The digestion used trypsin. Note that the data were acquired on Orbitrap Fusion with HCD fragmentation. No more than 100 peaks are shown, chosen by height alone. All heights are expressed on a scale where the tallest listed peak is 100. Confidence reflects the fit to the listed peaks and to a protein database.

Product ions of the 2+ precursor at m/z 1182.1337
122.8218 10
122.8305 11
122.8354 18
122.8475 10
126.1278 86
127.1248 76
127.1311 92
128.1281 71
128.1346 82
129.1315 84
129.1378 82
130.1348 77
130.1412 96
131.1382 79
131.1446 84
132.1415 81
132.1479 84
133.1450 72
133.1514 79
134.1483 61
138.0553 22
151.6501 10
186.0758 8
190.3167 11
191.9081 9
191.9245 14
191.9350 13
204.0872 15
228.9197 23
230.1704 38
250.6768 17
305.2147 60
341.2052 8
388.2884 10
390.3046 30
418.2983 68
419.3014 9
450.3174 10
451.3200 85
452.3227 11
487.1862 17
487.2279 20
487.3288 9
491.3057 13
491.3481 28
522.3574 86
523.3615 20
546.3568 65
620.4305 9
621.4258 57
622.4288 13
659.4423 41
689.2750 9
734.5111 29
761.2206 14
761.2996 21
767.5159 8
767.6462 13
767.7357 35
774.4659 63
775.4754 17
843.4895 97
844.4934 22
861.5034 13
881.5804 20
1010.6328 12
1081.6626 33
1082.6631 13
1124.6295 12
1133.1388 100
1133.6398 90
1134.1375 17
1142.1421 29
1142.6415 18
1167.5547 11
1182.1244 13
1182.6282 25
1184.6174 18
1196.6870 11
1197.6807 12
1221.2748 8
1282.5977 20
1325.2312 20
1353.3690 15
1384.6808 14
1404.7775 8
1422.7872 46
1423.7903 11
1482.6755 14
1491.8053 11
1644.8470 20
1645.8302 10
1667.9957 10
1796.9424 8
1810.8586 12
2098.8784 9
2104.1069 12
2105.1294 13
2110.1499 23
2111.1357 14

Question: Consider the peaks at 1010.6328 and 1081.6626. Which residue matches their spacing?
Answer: Gap of 71.0298 observed, consistent with residue mass 71.0371 for alanine (A).

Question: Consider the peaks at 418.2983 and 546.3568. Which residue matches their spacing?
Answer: The difference is 128.0585, which corresponds to glutamine (Q), residue mass 128.0586.

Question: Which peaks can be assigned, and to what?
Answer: 451.3200 y1, 522.3574 y2, 621.4258 y3, 734.5111 y4, 881.5804 y5, 1010.6328 y6, 1081.6626 y7, 1196.6870 y8, 1422.7872 y10, 418.2983 b1, 546.3568 b2, 659.4423 b3, 774.4659 b4, 1167.5547 b7, 1282.5977 b8, 1482.6755 b10, 1404.7775 y10-H2O, 1491.8053 y11-H3PO4, 843.4895 b5-H3PO4, 1184.6174 b8-H3PO4, 1384.6808 b10-H3PO4, 1644.8470 b12-H3PO4, 390.3046 a1, 1133.1388 precursor-H3PO4(2+), 1182.1244 precursor(2+), 689.2750 internal PEDAEF, 305.2147 cleaved tag, 126.1278 tag reporter, 127.1248 tag reporter, 127.1311 tag reporter, 128.1281 tag reporter, 128.1346 tag reporter, 129.1315 tag reporter, 129.1378 tag reporter, 130.1348 tag reporter, 130.1412 tag reporter, 131.1382 tag reporter, 131.1446 tag reporter, 132.1415 tag reporter, 132.1479 tag reporter, 133.1450 tag reporter, 133.1514 tag reporter, 134.1483 tag reporter, 419.3014 b1 isotope, 452.3227 y1 isotope, 523.3615 y2 isotope, 622.4288 y3 isotope, 775.4754 b4 isotope, 844.4934 b5-H3PO4 isotope, 1082.6631 y7 isotope, 1133.6398 precursor-H3PO4(2+) isotope, 1134.1375 precursor-H3PO4(2+) 2nd isotope, 1182.6282 precursor(2+) isotope, 1197.6807 y8 isotope, 1423.7903 y10 isotope

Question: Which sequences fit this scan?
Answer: (tmtpro)-LQLDS(ph)PEDAEFIVAK(tmtpro)
Confidence: high

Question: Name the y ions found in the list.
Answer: y1, y2, y3, y4, y5, y6, y7, y8 and y10.

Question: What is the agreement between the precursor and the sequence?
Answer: Computed m/z 1182.1232, giving +8.9 ppm error.

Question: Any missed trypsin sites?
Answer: Zero missed sites.